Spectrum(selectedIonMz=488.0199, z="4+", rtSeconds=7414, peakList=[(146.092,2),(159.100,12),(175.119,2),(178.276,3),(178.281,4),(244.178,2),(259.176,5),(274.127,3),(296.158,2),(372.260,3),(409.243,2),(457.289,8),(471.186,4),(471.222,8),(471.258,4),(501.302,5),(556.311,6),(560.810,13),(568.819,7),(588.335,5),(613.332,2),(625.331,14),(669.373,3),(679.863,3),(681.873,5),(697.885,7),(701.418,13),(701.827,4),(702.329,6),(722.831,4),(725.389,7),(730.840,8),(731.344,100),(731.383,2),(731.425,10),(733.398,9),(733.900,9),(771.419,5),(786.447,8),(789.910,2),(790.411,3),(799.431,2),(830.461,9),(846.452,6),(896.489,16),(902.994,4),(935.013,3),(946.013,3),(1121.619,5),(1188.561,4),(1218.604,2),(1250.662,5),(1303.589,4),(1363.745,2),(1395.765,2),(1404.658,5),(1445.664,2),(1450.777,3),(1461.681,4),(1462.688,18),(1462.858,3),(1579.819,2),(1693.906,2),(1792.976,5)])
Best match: QILESIEAIHSVGFLHR, probability 99%
Theoretical neutral mass: 1948.0530 Da
Precursor mass error: -1.3 ppm
Matched intensity: 40%
Bonds covered: 13 of 16
Stretches of unproven order: A8-H10, S11-V12
Peak annotations:
- 146.09: c1
- 159.10: z1
- 175.12: y1
- 259.18: c2
- 296.16: z2
- 372.26: c3
- 409.24: z3
- 501.30: c4
- 556.31: z4
- 560.81: z10++
- 588.34: c5
- 613.33: z5
- 625.33: z11++
- 669.37: c12++
- 681.87: z12++
- 697.89: c13++
- 701.42: c6
- 725.39: z13++
- 771.42: c14++
- 789.91: z14++
- 790.41: z14++ M+1
- 799.43: z7
- 830.46: c7
- 846.45: z15++
- 896.49: c16++
- 902.99: z16++
- 1121.62: z10+H
- 1250.66: z11+H
- 1363.75: z12+H
- 1450.78: z13+H
- 1579.82: z14+H

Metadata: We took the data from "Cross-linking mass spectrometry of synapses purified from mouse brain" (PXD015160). The sample comes from Mus musculus. Cross-linking mass spectrometry of mouse hippocampal synaptosomes cross-linked with DSSO to map synaptic protein complexes. Three biologically independent replicates were analysed, each fractionated by strong cation exchange. Sample conditions: material: hippocampal synaptosomes; treatment: DSSO cross-linking. The proteins had been digested by trypsin. Instrument: LTQ Orbitrap; fragmentation: ETD.